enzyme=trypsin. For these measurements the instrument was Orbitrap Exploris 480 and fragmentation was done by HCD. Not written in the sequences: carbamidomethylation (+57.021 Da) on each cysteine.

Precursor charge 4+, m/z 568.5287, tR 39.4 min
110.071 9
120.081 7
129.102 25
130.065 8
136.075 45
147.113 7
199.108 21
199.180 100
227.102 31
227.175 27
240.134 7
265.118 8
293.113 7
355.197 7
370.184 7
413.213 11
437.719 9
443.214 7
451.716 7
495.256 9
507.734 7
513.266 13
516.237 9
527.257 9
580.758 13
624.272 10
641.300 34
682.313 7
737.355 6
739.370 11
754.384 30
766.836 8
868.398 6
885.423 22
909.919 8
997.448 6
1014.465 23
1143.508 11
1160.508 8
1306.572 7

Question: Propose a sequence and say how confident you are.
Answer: {"LLPEKGTPEYEEMINNHEK": 0.99}

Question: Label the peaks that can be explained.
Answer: 110.071 [immonium H] | 129.102 [y1-H2O] | 136.075 [immonium Y] | 147.113 [y1] | 199.108 [TP internal] | 199.180 [a2] | 227.102 [PE internal] | 227.175 [b2] | 265.118 [EY-CO internal] | 293.113 [EY internal] | 355.197 [PEK internal] | 413.213 [y3] | 443.214 [y7²⁺] | 507.734 [y8²⁺] | 513.266 [PEKGT internal] | 527.257 [y4] | 624.272 [y5-NH3] | 641.300 [y5] | 682.313 [y17³⁺] | 737.355 [y6-NH3] | 754.384 [y6] | 766.836 [y12²⁺] | 868.398 [y7-NH3] | 885.423 [y7] | 909.919 [y15²⁺] | 997.448 [y8-NH3] | 1014.465 [y8] | 1143.508 [y9] | 1306.572 [y10]